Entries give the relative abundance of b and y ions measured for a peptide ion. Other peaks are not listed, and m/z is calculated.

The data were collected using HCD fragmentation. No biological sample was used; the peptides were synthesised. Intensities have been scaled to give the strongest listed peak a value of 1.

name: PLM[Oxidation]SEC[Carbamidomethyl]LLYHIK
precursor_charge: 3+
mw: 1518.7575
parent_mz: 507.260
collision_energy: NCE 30
peaks:
  147.113: 0.249  # y1
  211.144: 0.143  # b2
  260.197: 0.203  # y2
  280.663: 0.080  # y4++
  337.205: 0.180  # y5++
  358.180: 0.243  # b3
  393.747: 0.045  # y6++
  397.256: 0.346  # y3
  445.212: 0.103  # b4
  473.763: 0.026  # y7++
  560.319: 1.000  # y4
  574.254: 0.361  # b5
  581.800: 0.029  # y9++
  630.791: 0.056  # b10++
  673.403: 0.836  # y5
  711.860: 0.084  # y11++
  734.285: 0.446  # b6
  786.487: 0.304  # y6
  847.369: 0.173  # b7
  946.518: 0.125  # y7
  960.453: 0.049  # b8
  1123.516: 0.042  # b9
  1162.593: 0.066  # y9

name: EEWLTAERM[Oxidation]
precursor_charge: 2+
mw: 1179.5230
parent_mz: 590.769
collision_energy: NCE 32
peaks:
  166.053: 0.059  # y1
  259.092: 0.221  # b2
  322.154: 0.070  # y2
  445.172: 0.107  # b3
  451.197: 0.107  # y3
  522.234: 0.333  # y4
  558.256: 0.020  # b4
  623.282: 1.000  # y5
  736.366: 0.405  # y6
  922.445: 0.167  # y7
  1015.484: 0.012  # b8

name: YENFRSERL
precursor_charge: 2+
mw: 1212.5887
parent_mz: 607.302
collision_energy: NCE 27
peaks:
  132.102: 0.034  # y1
  288.203: 0.304  # y2
  293.113: 0.329  # b2
  330.693: 0.037  # y5++
  404.227: 0.059  # y6++
  407.156: 0.100  # b3
  417.246: 0.047  # y3
  461.249: 1.000  # y7++
  504.278: 0.190  # y4
  525.770: 0.052  # y8++
  541.754: 0.531  # b8++
  710.326: 0.095  # b5
  926.400: 0.310  # b7

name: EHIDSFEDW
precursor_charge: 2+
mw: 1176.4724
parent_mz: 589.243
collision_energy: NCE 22
peaks:
  205.097: 0.686  # y1
  267.109: 0.040  # b2
  320.124: 0.703  # y2
  380.193: 0.059  # b3
  429.685: 0.025  # b7++
  449.167: 0.039  # y3
  487.199: 0.053  # b8++
  495.220: 0.047  # b4
  582.252: 0.068  # b5
  596.235: 0.014  # y4
  729.320: 0.170  # b6
  858.363: 0.638  # b7
  973.390: 1.000  # b8

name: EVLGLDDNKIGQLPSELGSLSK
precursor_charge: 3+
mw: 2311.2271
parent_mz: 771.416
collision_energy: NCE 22
peaks:
  147.113: 0.021  # y1
  229.118: 0.420  # b2
  234.145: 0.025  # y2
  342.202: 0.146  # b3
  399.224: 0.125  # b4
  459.251: 0.652  # y9++
  491.282: 0.046  # y5
  492.753: 0.010  # b9++
  512.308: 0.103  # b5
  515.793: 0.117  # y10++
  577.806: 0.025  # b11++
  579.822: 0.016  # y11++
  604.366: 0.043  # y6
  608.333: 0.024  # y12++
  627.335: 0.029  # b6
  641.836: 0.183  # b12++
  664.875: 0.029  # y13++
  698.378: 0.251  # b13++
  728.922: 0.015  # y14++
  733.409: 0.026  # y7
  785.944: 0.069  # y15++
  820.441: 0.047  # y8
  843.457: 0.106  # y16++
  900.971: 0.531  # y17++
  917.494: 1.000  # y9
  957.513: 0.175  # y18++
  984.500: 0.032  # b9
  986.023: 0.618  # y19++
  1030.578: 0.079  # y10
  1042.565: 0.377  # y20++
  1097.584: 0.025  # b10
  1158.636: 0.019  # y11
  1215.658: 0.053  # y12
  1282.664: 0.043  # b12
  1395.748: 0.072  # b13

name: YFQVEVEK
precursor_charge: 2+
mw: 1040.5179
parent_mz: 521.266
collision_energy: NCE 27
peaks:
  147.113: 0.055  # y1
  276.155: 0.049  # y2
  311.139: 0.280  # b2
  366.200: 0.032  # y6++
  375.224: 0.088  # y3
  439.198: 0.100  # b3
  439.735: 0.105  # y7++
  504.266: 0.149  # y4
  538.266: 0.016  # b4
  603.335: 0.397  # y5
  667.309: 0.016  # b5
  731.393: 1.000  # y6
  766.377: 0.007  # b6
  878.462: 0.337  # y7
  895.420: 0.005  # b7

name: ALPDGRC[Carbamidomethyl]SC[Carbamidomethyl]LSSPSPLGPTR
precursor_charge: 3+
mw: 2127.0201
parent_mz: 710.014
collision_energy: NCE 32
peaks:
  175.119: 0.059  # y1
  185.128: 0.192  # b2
  320.692: 0.271  # y6++
  412.735: 0.191  # y8++
  430.241: 0.217  # y4
  543.325: 0.059  # y5
  640.378: 0.509  # y6
  727.410: 0.174  # y7
  824.462: 0.851  # y8
  866.417: 0.387  # y16++
  911.495: 0.200  # y9
  923.930: 0.164  # y17++
  972.457: 1.000  # y18++
  998.527: 0.261  # y10

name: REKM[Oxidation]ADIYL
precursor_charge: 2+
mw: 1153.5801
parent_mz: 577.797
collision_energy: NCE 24
peaks:
  132.102: 0.039  # y1
  286.151: 0.027  # b2
  295.165: 0.542  # y2
  316.663: 0.010  # b5++
  374.176: 0.125  # b6++
  408.249: 0.041  # y3
  414.246: 0.021  # b3
  430.718: 0.433  # b7++
  435.225: 0.005  # y7++
  512.250: 1.000  # b8++
  523.276: 0.006  # y4
  561.281: 0.043  # b4
  632.318: 0.043  # b5
  741.349: 0.006  # y6
  747.345: 0.195  # b6
  860.429: 0.442  # b7
  1023.493: 0.052  # b8

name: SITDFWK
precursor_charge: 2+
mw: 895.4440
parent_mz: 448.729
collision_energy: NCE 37
peaks:
  147.113: 0.393  # y1
  201.123: 0.330  # b2
  302.171: 0.009  # b3
  333.192: 1.000  # y2
  480.261: 0.457  # y3
  595.287: 0.176  # y4
  696.335: 0.636  # y5
  809.419: 0.011  # y6

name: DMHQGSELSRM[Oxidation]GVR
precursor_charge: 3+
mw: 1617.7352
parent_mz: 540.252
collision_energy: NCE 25
peaks:
  175.119: 0.048  # y1
  247.075: 0.019  # b2
  384.134: 0.361  # b3
  417.734: 0.099  # y7++
  482.256: 0.012  # y8++
  512.192: 0.200  # b4
  525.772: 0.029  # y9++
  554.282: 0.771  # y10++
  569.214: 0.016  # b5
  618.312: 1.000  # y11++
  686.841: 0.509  # y12++
  722.819: 0.049  # b13++
  785.288: 0.041  # b7